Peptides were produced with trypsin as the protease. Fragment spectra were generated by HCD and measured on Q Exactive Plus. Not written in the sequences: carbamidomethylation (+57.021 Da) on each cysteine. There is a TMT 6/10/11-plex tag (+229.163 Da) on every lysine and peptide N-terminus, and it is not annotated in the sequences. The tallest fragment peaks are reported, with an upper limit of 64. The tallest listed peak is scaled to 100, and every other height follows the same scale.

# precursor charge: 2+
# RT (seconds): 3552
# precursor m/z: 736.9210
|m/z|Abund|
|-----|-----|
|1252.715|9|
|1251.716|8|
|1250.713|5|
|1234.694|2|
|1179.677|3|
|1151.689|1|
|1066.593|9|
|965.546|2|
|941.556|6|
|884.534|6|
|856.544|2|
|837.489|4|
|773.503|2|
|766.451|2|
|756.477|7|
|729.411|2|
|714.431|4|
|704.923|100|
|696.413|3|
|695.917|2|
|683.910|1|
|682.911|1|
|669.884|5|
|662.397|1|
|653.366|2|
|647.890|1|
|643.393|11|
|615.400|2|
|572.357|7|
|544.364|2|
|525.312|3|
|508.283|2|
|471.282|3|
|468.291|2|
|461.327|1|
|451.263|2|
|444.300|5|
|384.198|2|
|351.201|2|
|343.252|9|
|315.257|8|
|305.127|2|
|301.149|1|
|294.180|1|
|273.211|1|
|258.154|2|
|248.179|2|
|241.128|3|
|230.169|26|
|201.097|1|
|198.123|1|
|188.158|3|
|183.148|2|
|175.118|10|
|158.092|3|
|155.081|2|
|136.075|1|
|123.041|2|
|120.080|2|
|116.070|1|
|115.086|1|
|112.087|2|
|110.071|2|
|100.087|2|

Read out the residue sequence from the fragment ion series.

A neutral mass of 1471.827 Da follows from the precursor at m/z 736.9210 with charge 2+.

The b-ion series, read from the N-terminus, with a start of 1.007 (one proton):
b1 343.252: +342.245 = L/I with the terminal +229.16
b2 444.300: +101.048 = T
b3 572.357: +128.057 = Q
b4 643.393: +71.036 = A
b5 756.477: +113.084 = L/I
b6 884.534: +128.057 = Q
b7 941.556: +57.022 = G
b9 1151.689: +210.133 = a gap that may be L/I + P (this step gives no order)
Delta mass, final b ion to full peptide (MH+ minus water): 303.14 = a gap that may be M(+15.99) + R (this step gives no order)

Together the steps give LTQALQG[gap 210.133][gap 303.14], with each open stretch written as its mass. Each L may be isoleucine.

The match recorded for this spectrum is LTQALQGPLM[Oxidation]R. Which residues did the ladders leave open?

210.133: PL, 210.137 by calculation
303.14: M[Oxidation]R, 303.137 by calculation
Peptide mass: 1471.838 Da (calculated).

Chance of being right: 99%
Fragment ions: 112.09 [immonium R-NH3]; 158.09 [y1-NH3+]; 175.12 [y1+]; 230.17 [tag ion]; 258.15 [y2-CH4SO+]; 301.15 [int. TQA]; 305.13 [y2-NH3+]; 315.26 [a1+]; 343.25 [b1+]; 444.30 [b2+]; 468.29 [y4-CH4SO+]; 525.31 [y5-CH4SO+]; 544.36 [a3+]; 572.36 [b3+]; 615.40 [a4+]; 643.39 [b4+]; 653.37 [y6-CH4SO+]; 704.92 [precursor-CH4SO++]; 756.48 [b5+]; 766.45 [y7-CH4SO+]; 837.49 [y8-CH4SO+]; 856.54 [a6+]; 884.53 [b6+]; 941.56 [b7+]; 965.55 [y9-CH4SO+]; 1066.59 [y10-CH4SO+]; 1151.69 [b9+]